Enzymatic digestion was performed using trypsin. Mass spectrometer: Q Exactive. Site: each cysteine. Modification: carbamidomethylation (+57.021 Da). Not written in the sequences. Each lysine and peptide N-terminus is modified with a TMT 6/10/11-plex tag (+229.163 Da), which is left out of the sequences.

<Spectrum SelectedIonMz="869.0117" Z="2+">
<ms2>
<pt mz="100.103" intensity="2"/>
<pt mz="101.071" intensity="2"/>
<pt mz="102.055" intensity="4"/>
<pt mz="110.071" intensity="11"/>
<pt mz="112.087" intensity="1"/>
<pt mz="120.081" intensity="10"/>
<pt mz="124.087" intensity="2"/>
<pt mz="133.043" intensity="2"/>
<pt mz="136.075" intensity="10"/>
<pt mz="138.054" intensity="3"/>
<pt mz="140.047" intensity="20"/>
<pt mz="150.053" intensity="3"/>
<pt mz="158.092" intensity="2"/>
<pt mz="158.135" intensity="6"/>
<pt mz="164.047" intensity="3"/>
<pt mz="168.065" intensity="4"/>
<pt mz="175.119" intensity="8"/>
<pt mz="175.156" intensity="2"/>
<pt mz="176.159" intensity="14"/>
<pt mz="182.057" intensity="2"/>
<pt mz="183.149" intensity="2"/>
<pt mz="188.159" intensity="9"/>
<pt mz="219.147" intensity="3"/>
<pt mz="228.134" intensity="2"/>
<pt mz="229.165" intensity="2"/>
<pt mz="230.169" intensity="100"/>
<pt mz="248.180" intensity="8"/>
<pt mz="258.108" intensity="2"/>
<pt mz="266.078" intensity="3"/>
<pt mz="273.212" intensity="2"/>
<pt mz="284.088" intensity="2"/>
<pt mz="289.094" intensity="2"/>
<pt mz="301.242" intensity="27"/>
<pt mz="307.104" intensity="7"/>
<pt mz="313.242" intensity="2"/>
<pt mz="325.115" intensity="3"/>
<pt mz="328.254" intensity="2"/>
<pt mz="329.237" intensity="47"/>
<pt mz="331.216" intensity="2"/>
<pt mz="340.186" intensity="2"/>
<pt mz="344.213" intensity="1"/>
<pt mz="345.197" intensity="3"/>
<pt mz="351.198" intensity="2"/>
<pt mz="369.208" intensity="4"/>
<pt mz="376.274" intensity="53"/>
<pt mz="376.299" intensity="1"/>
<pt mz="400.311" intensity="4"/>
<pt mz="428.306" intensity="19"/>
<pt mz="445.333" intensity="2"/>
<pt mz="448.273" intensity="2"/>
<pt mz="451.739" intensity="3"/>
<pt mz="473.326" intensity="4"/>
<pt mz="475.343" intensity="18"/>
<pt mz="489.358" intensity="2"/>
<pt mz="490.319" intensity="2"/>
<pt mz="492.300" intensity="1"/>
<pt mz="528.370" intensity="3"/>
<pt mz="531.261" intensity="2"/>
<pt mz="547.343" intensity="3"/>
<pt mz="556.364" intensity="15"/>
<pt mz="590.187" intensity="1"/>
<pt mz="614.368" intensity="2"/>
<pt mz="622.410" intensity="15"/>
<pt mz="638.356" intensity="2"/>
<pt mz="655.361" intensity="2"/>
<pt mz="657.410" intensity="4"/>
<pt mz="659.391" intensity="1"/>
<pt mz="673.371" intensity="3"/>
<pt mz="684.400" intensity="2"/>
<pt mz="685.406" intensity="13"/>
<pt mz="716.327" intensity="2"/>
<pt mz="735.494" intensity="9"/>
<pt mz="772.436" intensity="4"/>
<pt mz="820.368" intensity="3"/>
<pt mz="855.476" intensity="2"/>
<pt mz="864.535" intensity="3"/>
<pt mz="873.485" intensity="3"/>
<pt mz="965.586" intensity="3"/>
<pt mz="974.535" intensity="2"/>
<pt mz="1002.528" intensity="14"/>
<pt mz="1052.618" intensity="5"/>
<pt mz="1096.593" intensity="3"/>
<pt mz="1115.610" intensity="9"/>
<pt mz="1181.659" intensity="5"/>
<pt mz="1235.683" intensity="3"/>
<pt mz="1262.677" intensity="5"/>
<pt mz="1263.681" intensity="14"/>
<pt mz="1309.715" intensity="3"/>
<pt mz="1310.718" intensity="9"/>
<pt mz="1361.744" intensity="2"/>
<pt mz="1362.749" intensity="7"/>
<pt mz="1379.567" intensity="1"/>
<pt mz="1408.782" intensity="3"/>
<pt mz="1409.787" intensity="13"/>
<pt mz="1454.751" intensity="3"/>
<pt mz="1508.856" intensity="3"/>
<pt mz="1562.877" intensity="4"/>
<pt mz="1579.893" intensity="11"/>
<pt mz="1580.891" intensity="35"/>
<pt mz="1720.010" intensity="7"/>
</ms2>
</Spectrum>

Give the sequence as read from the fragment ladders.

Taking the precursor at m/z 869.0117 with its charge of 2+, we get a neutral mass of 1736.009 Da.

The y-ion series, read from the C-terminus, with a start of 19.018 (water plus a proton):
y1 376.274: +357.256 = K(+229.16)
y2 475.343: +99.069 = V
y3 622.410: +147.067 = F
y4 735.494: +113.084 = L/I
y5 864.535: +129.041 = E
y6 965.586: +101.051 = T
y7 1052.618: +87.032 = S
y8 1181.659: +129.041 = E
y9 1309.715: +128.056 = Q
y10 1408.782: +99.067 = V
Going from the last y ion to the whole peptide (MH+): 328.23 = V with the terminal +229.16

The b series is read from the N-terminus and starts from a proton (1.007):
b1 329.237: +328.230 = V with the terminal +229.16
b2 428.306: +99.069 = V
b3 556.364: +128.058 = Q
b4 685.406: +129.042 = E
b5 772.436: +87.030 = S
b6 873.485: +101.049 = T
b7 1002.528: +129.043 = E
b8 1115.610: +113.082 = L/I
b9 1262.677: +147.067 = F
b10 1361.744: +99.067 = V
Step from the final b ion to the whole peptide (MH+ - H2O): 357.26 = K(+229.16)

Record: peptide VVQESTELFVK, matched; mass 1736.013 Da, calculated. Caveat: nothing in these steps tells L from I.

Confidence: 99%
Interpreted peaks: Imm-Q at 101.071 | Imm-E at 102.055 | Imm-F at 120.081 | internal VQ at 228.134 | intact tag at 230.169 | internal QE at 258.108 | a1 at 301.242 | b1 at 329.237 | y1 at 376.274 | a2 at 400.311 | b2 at 428.306 | y2 at 475.343 | a3 at 528.370 | b3 at 556.364 | y3 at 622.410 | y9^2 at 655.361 | a4 at 657.410 | b4 at 685.406 | y4 at 735.494 | b5 at 772.436 | b6-H2O at 855.476 | y5 at 864.535 | b6 at 873.485 | y6 at 965.586 | a7 at 974.535 | b7 at 1002.528 | y7 at 1052.618 | b8 at 1115.610 | y8 at 1181.659 | b9 at 1262.677 | y9 at 1309.715 | b10 at 1361.744 | y10 at 1408.782